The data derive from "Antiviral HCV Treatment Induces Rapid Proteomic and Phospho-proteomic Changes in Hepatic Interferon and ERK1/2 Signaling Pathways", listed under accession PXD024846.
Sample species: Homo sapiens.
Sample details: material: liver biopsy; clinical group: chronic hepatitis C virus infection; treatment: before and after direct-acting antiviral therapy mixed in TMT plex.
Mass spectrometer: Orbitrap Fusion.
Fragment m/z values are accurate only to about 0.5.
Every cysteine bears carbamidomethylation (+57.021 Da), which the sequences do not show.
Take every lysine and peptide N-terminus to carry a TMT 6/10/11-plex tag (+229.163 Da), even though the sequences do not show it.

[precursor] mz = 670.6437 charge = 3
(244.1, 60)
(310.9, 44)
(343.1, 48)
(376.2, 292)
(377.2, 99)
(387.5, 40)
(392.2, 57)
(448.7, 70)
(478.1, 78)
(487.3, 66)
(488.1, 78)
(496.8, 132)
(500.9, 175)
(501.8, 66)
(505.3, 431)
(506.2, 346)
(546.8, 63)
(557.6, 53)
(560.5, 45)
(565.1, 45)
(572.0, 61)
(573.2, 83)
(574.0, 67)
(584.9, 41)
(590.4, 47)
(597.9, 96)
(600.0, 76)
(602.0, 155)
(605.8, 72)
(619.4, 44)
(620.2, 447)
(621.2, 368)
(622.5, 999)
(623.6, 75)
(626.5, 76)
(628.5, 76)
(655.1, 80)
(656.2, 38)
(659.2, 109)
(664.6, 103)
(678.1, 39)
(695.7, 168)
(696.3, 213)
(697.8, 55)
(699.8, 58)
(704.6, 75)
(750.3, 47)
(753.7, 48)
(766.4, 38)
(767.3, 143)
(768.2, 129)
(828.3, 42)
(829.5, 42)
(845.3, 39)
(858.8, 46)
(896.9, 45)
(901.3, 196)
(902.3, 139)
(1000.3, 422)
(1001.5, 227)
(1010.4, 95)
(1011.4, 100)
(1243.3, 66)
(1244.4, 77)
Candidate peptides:
* S[+79.9663]M[+15.9949]EDLVNEFDEK [0.99]
Formula: C77[13C]8H135N16[15N]2O33PS; Precursor mass error: -0.7 ppm; Matched intensity: 56%; Taxon: Homo sapiens; Order not shown by the fragments: S1-L5
What each peak is:
* 376.2 = y1
* 505.3 = y2
* 620.2 = y3
* 767.3 = y4
* 448.7 = y5++
* 1010.4 = y6
* 901.3 = b5
* 1000.3 = b6
* 500.9 = b6++
* 1243.3 = b8
* 622.5 = b8++
* 695.7 = b9++
* 750.3 = y4-NH3
* 496.8 = y6-H2O++
* 655.1 = b3-H2O
* 573.2 = b8-H3PO4++
* 664.6 = precursor-H2O+++
* 377.2 = y1 isotope
* 656.2 = b3-H2O isotope
* 902.3 = b5 isotope
* 1001.5 = b6 isotope